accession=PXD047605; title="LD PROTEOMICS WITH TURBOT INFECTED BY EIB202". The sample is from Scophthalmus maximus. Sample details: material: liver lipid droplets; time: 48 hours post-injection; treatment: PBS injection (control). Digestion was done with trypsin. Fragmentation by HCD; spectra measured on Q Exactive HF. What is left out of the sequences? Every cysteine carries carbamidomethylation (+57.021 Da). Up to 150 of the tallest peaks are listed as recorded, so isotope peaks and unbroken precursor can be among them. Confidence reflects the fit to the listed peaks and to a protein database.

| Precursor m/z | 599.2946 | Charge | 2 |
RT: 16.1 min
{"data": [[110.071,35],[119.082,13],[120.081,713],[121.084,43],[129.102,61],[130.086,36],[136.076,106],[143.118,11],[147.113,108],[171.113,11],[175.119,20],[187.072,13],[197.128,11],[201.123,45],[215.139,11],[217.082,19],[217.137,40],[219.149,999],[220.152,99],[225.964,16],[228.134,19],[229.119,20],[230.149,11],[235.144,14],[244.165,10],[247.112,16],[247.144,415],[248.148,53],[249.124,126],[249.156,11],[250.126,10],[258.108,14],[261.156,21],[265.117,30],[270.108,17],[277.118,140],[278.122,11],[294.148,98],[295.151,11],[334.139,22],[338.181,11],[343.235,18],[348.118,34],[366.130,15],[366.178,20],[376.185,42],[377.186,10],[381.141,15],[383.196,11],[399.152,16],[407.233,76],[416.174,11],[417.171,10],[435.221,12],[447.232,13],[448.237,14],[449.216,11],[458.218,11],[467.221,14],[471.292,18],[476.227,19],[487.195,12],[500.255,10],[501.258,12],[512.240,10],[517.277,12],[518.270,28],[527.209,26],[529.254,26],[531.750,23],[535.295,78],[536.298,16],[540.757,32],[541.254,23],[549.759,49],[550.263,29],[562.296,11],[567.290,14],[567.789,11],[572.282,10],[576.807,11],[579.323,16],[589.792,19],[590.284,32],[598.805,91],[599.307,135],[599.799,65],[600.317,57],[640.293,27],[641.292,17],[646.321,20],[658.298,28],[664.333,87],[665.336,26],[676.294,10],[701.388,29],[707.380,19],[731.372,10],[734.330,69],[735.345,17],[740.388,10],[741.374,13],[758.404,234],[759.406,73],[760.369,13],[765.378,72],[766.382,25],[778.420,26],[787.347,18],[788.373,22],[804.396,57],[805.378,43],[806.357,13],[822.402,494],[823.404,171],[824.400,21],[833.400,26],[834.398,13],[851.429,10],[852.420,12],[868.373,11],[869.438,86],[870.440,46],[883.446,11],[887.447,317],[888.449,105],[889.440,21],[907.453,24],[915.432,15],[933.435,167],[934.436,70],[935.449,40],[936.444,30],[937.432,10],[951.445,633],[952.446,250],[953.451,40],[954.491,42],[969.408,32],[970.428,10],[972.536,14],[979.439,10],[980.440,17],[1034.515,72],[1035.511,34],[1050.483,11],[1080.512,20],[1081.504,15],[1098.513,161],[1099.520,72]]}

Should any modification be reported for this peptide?
Yes, the peptide carries oxidation on M9.

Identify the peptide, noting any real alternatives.
VFEGTEQLM[Oxidation]K
Match confidence: confident, 99%

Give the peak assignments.
147.113 = y1 | 294.148 = y2 | 407.233 = y3 | 535.295 = y4 | 664.333 = y5 | 765.378 = y6 | 383.196 = y6++ | 822.402 = y7 | 951.445 = y8 | 476.227 = y8++ | 1098.513 = y9 | 549.759 = y9++ | 247.144 = b2 | 376.185 = b3 | 129.102 = y1-H2O | 130.086 = y1-NH3 | 230.149 = y2-CH4SO | 277.118 = y2-NH3 | 343.235 = y3-CH4SO | 471.292 = y4-CH4SO | 517.277 = y4-H2O | 518.270 = y4-NH3 | 646.321 = y5-H2O | 701.388 = y6-CH4SO | 758.404 = y7-CH4SO | 804.396 = y7-H2O | 805.378 = y7-NH3 | 887.447 = y8-CH4SO | 933.435 = y8-H2O | 467.221 = y8-H2O++ | 1034.515 = y9-CH4SO | 1080.512 = y9-H2O | 540.757 = y9-H2O++ | 219.149 = a2 | 590.284 = precursor-H2O++ | 187.072 = internal-EG | 258.108 = internal-EQ | 334.139 = internal-FEG | 416.174 = internal-GTEQ | 120.081 = Imm-F | 121.084 = Imm-F 13C | 220.152 = a2 13C | 248.148 = b2 13C | 278.122 = y2-NH3 13C | 295.151 = y2 13C | 377.186 = b3 13C | 536.298 = y4 13C | 541.254 = y9-H2O++ 13C | 550.263 = y9++ 13C | 665.336 = y5 13C | 759.406 = y7-CH4SO 13C | 766.382 = y6 13C | 823.404 = y7 13C | 888.449 = y8-CH4SO 13C | 934.436 = y8-H2O 13C | 952.446 = y8 13C | 953.451 = y8 13C2 | 1035.511 = y9-CH4SO 13C | 1099.520 = y9 13C

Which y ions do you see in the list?
y1, y2, y3, y4, y5, y6, y7, y8 and y9.